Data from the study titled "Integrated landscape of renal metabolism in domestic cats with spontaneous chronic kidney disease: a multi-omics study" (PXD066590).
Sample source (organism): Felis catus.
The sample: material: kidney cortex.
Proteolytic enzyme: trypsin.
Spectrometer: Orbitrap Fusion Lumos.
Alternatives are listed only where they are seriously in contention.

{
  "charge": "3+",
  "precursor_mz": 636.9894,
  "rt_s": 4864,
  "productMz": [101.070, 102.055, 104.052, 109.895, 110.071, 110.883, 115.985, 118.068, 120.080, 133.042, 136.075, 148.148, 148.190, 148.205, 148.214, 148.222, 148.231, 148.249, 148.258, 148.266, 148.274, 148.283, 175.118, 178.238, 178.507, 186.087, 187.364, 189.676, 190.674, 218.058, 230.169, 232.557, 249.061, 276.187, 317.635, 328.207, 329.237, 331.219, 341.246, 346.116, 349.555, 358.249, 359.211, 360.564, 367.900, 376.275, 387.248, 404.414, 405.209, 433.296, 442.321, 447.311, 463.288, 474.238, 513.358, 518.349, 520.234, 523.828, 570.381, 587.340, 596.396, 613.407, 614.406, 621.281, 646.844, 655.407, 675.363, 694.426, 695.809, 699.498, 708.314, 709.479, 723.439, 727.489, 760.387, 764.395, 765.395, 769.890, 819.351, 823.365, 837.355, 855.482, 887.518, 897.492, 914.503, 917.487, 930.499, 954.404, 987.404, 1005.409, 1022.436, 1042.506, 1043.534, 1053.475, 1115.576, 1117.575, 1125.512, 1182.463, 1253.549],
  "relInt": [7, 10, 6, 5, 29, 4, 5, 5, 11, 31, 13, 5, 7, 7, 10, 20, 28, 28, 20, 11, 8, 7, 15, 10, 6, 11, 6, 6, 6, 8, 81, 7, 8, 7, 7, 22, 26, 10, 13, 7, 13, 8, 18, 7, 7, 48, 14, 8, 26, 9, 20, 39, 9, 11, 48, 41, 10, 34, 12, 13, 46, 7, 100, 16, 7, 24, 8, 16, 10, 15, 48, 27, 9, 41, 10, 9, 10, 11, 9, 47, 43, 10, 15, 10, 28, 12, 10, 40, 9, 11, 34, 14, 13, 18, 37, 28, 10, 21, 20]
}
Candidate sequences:
- [+229.1629]-VLATLC[+57.0215]GQESTDTER 99%
Modified residues: a TMT 6/10/11-plex tag on the N-terminus and carbamidomethylation on C6
Share of listed intensity explained: 40%
Bonds covered: 12 of 14
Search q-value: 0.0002
Protein: Mannan binding lectin serine peptidase 2 (MASP2, A0ABI8AL03)
Protein positions: 100-114
Species: Felis catus
Neutral mass: 1907.946 Da
Stretches of unproven order: G7-Q8, T13-E14
Marked peaks: 101.070: immonium Q; 102.055: immonium E; 133.042: immonium C(cam); 175.118: y1; 230.169: whole tag; 329.237: b1; 346.116: int C[+57.0215]GQ; 405.209: y3; 442.321: b2; 513.358: b3; 520.234: y4; 596.396: b4-H2O; 614.406: b4; 621.281: y5; 699.498: a5; 708.314: y6; 709.479: b5-H2O; 727.489: b5; 819.351: y7-H2O; 837.355: y7; 887.518: b6; 1005.409: y9-NH3; 1022.436: y9; 1182.463: y10